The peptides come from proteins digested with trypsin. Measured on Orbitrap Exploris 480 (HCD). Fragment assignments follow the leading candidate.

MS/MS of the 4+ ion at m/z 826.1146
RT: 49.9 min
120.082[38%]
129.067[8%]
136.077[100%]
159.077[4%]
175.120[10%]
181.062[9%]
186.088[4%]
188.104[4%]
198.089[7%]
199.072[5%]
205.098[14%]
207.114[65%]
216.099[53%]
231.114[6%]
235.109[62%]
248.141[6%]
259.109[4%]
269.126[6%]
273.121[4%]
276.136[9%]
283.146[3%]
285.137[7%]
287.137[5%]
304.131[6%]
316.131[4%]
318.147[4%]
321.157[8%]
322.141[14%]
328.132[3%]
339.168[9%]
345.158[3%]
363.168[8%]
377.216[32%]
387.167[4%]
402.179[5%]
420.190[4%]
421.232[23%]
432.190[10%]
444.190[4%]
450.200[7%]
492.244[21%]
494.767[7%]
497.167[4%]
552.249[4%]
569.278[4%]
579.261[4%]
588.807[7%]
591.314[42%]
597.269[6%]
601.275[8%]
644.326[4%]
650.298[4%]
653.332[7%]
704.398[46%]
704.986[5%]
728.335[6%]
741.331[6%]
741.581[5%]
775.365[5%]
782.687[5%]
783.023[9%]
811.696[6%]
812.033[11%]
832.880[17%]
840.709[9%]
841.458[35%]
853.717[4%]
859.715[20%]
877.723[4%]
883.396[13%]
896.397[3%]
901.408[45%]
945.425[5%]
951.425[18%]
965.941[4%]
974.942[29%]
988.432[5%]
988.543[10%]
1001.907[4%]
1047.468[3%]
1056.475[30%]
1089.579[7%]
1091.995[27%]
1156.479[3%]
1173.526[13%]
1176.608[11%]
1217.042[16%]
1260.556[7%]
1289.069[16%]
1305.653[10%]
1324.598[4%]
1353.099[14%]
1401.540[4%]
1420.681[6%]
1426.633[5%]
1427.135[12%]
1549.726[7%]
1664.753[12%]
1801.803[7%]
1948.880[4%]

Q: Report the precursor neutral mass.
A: (m/z − 1.00728) × 4 = 3300.429 Da.

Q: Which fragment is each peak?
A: 175.120 [y1 +R], 377.216 [y3 +TT], 492.244 [y4 +D], 591.314 [y5 +V], 704.398 [y6 +L], 841.458 [y7 +H], 421.232 [y7++], 494.767 [y8++ +F], 1089.579 [y9 +T], 1176.608 [y10 +S], 588.807 [y10++], 1305.653 [y11 +E], 653.332 [y11++], 1420.681 [y12 +D], 1549.726 [y13 +E], 775.365 [y13++], 1664.753 [y14 +D], 832.880 [y14++], 1801.803 [y15 +H], 901.408 [y15++], 601.275 [y15+++], 1948.880 [y16 +F], 974.942 [y16++], 650.298 [y16+++], 1056.475 [y17++ +Y], 1091.995 [y18++ +A], 728.335 [y18+++], 1173.526 [y19++ +Y], 782.687 [y19+++], 1217.042 [y20++ +S], 811.696 [y20+++], 1260.556 [y21++ +S], 840.709 [y21+++], 1289.069 [y22++ +G], 859.715 [y22+++], 1324.598 [y23++ +A], 883.396 [y23+++], 1353.099 [y24++ +G], 1426.633 [y25++ +F], 951.425 [y25+++], 235.109 [b2 +YA], 322.141 [b3 +S], 450.200 [b4 +Q], 597.269 [b5 +F], 644.326 [y11-H2O++], 965.941 [y16-H2O++], 1047.468 [y17-H2O++], 304.131 [b3-H2O], 432.190 [b4-H2O], 579.261 [b5-H2O], 207.114 [a2], 569.278 [a5], 129.067 [int. GA], 159.077 [int. AS], 186.088 [int. GAG], 188.104 [int. SQ-CO], 198.089 [int. SQ-H2O], 205.098 [int. FG], 216.099 [int. SQ], 248.141 [int. QF-CO], 269.126 [int. ASQ-H2O], 273.121 [int. GAGS], 276.136 [int. QF], 285.137 [int. FH], 287.137 [int. ASQ], 345.158 [int. SQF-H2O], 363.168 [int. SQF], 420.190 [int. SQFG], 497.167 [int. HDED], 120.082 [immonium F], 136.077 [immonium Y], 783.023 [y19+++ iso1], 812.033 [y20+++ iso1], 1427.135 [y25++ iso1]

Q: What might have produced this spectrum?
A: YASQFGAGSSYAYFHDEDESTFHLVDTTR - 99%

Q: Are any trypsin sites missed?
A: Zero.

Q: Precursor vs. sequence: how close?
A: The error is +0.6 ppm, given a calculated m/z of 826.1141.

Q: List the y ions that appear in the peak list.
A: y1, y3, y4, y5, y6, y7, y8, y9, y10, y11, y12, y13, y14, y15, y16, y17, y18, y19, y20, y21, y22, y23, y24 and y25.

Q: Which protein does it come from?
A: Eukaryotic translation initiation factor 3 subunit D (LOC113492047, A0A7E5VA16), residues 67 to 95.